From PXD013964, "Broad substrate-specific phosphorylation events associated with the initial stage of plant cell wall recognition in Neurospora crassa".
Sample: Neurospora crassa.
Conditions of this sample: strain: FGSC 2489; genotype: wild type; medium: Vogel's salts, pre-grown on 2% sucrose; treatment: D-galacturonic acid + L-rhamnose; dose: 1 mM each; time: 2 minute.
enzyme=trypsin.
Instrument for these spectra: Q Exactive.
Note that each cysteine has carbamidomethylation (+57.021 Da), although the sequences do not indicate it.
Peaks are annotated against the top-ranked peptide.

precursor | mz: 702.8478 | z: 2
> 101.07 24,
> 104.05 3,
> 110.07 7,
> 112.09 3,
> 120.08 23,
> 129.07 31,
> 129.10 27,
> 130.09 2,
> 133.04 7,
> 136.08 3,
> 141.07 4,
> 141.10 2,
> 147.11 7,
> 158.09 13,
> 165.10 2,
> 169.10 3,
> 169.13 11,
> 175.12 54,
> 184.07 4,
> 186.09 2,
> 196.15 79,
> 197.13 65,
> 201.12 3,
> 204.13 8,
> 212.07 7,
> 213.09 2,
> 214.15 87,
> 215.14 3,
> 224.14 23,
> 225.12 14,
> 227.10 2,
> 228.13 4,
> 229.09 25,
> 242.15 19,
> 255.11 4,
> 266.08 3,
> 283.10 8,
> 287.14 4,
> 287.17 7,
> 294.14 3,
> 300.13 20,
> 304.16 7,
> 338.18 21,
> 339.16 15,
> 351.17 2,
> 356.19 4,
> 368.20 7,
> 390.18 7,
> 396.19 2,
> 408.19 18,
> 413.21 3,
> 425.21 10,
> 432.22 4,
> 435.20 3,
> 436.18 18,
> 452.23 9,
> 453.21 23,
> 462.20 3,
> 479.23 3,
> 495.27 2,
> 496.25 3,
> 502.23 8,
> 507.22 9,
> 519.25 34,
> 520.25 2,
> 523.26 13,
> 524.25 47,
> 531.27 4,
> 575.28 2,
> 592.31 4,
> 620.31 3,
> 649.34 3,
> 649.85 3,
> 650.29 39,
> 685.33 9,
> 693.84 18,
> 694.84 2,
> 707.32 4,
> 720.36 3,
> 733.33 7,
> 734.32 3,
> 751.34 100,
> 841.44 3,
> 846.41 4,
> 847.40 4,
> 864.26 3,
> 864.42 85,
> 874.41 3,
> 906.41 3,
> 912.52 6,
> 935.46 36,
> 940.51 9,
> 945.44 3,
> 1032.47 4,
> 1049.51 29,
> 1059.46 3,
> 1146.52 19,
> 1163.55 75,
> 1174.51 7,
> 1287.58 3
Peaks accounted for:
175.12: y(1)
304.16: y(2)
432.22: y(3)
519.25: y(4)
650.29: y(5)
751.34: y(6)
864.42: y(7)
935.46: y(8)
1049.51: y(9)
1163.55: y(10)
242.15: b(2)
356.19: b(3)
158.09: y(1)-NH3
287.14: y(2)-NH3
502.23: y(4)-NH3
733.33: y(6)-H2O
734.32: y(6)-NH3
846.41: y(7)-H2O
847.40: y(7)-NH3
1032.47: y(9)-NH3
1146.52: y(10)-NH3
224.14: b(2)-H2O
225.12: b(2)-NH3
338.18: b(3)-H2O
339.16: b(3)-NH3
452.23: b(4)-H2O
453.21: b(4)-NH3
523.26: b(5)-H2O
524.25: b(5)-NH3
101.07: a(1)
214.15: a(2)
693.84: parent-H2O++
186.09: internal NA
197.13: internal LT-H2O
215.14: internal LT
228.13: internal IN
229.09: internal NN
300.13: internal NNA
413.21: internal INNA
104.05: M immonium
112.09: R-NH3 immonium
Peptide candidates:
- QINNALTMSQER: 99%
Calculated monoisotopic mass: 1403.6827 Da; Matched intensity: 69%; Cleavages seen: 10 of 11; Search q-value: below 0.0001; Species: Neurospora crassa; Measured neutral mass: 1403.681 Da; Residues the ladder does not order: Q1-I2